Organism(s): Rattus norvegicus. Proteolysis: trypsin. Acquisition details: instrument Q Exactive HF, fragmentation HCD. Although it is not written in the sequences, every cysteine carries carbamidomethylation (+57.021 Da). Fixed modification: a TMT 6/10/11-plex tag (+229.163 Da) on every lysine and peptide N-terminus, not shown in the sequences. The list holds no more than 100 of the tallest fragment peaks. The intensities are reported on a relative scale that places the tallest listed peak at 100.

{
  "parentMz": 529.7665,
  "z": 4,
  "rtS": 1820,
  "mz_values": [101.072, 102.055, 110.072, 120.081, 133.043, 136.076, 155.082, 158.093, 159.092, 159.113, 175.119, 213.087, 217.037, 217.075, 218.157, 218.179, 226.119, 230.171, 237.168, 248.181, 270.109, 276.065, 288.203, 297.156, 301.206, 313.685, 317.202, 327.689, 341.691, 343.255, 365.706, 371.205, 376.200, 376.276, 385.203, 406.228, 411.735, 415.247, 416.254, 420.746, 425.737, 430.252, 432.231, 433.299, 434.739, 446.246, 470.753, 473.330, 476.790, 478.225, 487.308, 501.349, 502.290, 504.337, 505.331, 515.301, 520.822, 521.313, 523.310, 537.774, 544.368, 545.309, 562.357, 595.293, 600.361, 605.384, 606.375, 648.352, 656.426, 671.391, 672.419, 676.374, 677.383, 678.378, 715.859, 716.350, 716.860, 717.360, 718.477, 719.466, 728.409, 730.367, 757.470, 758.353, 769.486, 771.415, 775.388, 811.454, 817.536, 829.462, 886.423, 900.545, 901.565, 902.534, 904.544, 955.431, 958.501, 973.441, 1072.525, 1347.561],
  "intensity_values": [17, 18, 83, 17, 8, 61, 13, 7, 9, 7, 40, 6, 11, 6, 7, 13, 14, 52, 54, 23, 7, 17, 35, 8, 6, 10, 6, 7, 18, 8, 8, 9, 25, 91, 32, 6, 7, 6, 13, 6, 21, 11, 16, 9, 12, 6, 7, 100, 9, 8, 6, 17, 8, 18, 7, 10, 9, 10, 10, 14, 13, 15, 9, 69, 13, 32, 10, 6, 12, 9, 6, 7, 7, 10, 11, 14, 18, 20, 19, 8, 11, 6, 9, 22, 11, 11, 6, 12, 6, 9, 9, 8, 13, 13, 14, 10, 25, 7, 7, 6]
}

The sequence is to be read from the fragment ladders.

The precursor m/z of 529.7665 at charge 4+ translates to a neutral mass of 2115.037 Da.

y series, read from the C-terminus, beginning at water plus a proton (19.018):
y1 376.276: +357.258 = K(+229.16)
y2 473.330: +97.054 = P
y3 544.368: +71.038 = A
y ion 672.419: +128.051 = a gap (could be Q, or A + G, in either order)
y ion 769.486: +97.067 = P
Step from the final y ion to the whole peptide (MH+): 1346.56 = an unresolved gap

b series, N-terminal residue first, counted from a proton (1.007):
b1 317.202: +316.195 = S with the terminal +229.16
b3 595.293: +278.091 = a gap (could be D + Y, or F + M, or M + M(+15.99), in either order)
b4 758.353: +163.060 = Y
b5 886.423: +128.070 = Q
b6 973.441: +87.018 = S
b7 1072.525: +99.084 = V

The complement of y 769.486 lies 275.04 from b 1072.525: a gap (could be C(+57.02) + D, in either order)

These singly charged ions give only part of the sequence: S<gap 278.091>YQSV<gap 275.04>P<gap 128.051>APK.

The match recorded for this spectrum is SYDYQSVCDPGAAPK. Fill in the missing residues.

YD accounts for the 278.091 gap (calc. 278.090).
C(+57.02)D accounts for the 275.04 gap (calc. 275.058).
GA accounts for the 128.051 gap (calc. 128.059).
Total: 2115.035 Da calculated, 2115.037 Da from the precursor.

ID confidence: high, 99%
Peak assignments: 101.072 imm. Q, 133.043 imm. C(cam), 136.076 imm. Y, 226.119 int(PGA), 230.171 intact tag, 237.168 y2^2+, 270.109 int(DPG), 297.156 int(PGAA), 317.202 b1, 376.276 y1, 473.330 y2, 544.368 y3, 595.293 b3, 672.419 y5, 730.367 a4, 758.353 b4, 769.486 y6, 886.423 b5, 955.431 b6-H2O, 973.441 b6, 1072.525 b7, 1347.561 b9